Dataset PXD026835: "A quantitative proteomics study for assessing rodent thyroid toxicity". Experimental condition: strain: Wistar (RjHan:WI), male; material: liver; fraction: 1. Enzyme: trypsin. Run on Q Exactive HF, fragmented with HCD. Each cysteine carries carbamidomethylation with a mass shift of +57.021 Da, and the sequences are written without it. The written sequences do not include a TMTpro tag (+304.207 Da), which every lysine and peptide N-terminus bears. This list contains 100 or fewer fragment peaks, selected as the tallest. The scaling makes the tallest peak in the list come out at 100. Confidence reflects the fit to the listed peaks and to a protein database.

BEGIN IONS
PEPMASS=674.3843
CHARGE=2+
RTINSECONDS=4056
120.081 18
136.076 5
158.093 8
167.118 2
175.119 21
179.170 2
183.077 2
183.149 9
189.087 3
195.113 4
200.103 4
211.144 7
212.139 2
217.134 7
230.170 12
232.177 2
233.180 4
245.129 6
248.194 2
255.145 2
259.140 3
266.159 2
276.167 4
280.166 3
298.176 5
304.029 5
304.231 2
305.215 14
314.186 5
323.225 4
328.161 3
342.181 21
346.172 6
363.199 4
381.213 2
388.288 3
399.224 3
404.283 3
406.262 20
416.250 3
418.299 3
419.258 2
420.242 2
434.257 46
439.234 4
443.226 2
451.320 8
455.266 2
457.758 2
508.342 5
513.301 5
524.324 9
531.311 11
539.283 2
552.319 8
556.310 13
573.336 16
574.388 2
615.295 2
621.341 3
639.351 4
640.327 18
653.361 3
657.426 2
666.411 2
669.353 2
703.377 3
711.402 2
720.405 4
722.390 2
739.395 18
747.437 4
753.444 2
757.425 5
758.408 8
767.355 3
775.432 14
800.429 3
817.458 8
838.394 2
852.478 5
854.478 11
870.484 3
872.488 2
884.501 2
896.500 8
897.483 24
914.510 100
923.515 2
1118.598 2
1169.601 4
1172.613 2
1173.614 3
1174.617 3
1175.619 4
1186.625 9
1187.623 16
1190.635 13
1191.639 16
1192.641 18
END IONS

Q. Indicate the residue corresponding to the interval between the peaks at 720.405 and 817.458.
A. The residue matching the gap of 97.053 is proline (P), residue mass 97.053.

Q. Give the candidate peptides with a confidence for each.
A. EPPFPLSTR, firm, 99%

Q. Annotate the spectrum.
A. y8 (914.51), b1 (434.26), y8-NH3 (897.48), internal PPF (342.18), y1 (175.12), a1 (406.26), imm. F (120.08), y5 (573.34), whole tag (305.22), b4 (775.43), y5-NH3 (556.31), b2 (531.31), b5-H2O (854.48), internal PL-CO (183.15), y7 (817.46), internal PPFPL (552.32), y8-H2O (896.50), y1-NH3 (158.09), internal PL (211.14), internal PF-CO (217.13), internal PF (245.13), y3-NH3 (346.17), internal PLS (298.18), b2-H2O (513.30), b4-H2O (757.43), a4 (747.44), y2 (276.17), internal PPFP (439.23), internal PPFPLS (639.35), y3 (363.20), internal PP (195.11), y6 (720.41), internal PLS-H2O (280.17), y2-NH3 (259.14), internal PLST (399.22), y7-NH3 (800.43), internal ST (189.09), y6-NH3 (703.38), y8²⁺ (457.76), internal PP-CO (167.12), b5 (872.49), internal PFPL (455.27)

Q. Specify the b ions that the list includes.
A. b1, b2, b4 and b5.

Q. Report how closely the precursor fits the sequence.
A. The error is +1.6 ppm, given a calculated m/z of 674.3832.

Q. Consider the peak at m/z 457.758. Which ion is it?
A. The peak at m/z 457.758 is assigned to y8²⁺, which represents the last 8 residues (PPFPLSTR), charge 2+.